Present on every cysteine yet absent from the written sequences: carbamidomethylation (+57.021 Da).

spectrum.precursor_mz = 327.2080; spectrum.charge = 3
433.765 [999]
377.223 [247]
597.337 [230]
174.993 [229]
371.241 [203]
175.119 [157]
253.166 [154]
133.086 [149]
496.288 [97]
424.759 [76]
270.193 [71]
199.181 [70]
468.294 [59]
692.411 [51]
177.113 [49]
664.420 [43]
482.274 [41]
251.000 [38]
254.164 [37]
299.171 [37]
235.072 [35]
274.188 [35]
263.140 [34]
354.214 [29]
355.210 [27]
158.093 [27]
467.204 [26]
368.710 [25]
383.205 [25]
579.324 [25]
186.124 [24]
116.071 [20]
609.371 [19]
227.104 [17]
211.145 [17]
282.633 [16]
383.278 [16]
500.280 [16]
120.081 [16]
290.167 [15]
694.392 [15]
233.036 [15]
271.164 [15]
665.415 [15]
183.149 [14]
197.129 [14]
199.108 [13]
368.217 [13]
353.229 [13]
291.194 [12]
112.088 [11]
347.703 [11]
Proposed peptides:
  LLRPEPVR	very strong
Monoisotopic mass: 978.5974 Da | Error: +4.8 ppm | Bonds covered: 7 of 7 | Protein match: Creatine kinase U-type, mitochondrial (CKMT1A, P12532) | Precursor neutral mass: 978.602 Da
Ions assigned:
112.09 immonium R-NH3
158.09 y1-NH3
175.12 y1
186.12 y3++
197.13 int. PV
199.11 int. PE-CO
199.18 a2
227.10 int. PE
270.19 int. LR
274.19 y2
290.17 y5-H2O++
299.17 y5++
353.23 y3-H2O
354.21 y3-NH3
368.22 y6-H2O++
368.71 y6-NH3++
371.24 y3
377.22 y6++
383.21 int. RPE
383.28 b3
424.76 y7-H2O++
433.77 y7++
482.27 y4-H2O
496.29 int. LRPE
500.28 y4
579.32 y5-H2O
597.34 y5
609.37 b5

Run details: Sample from Homo sapiens. Frag. method: HCD.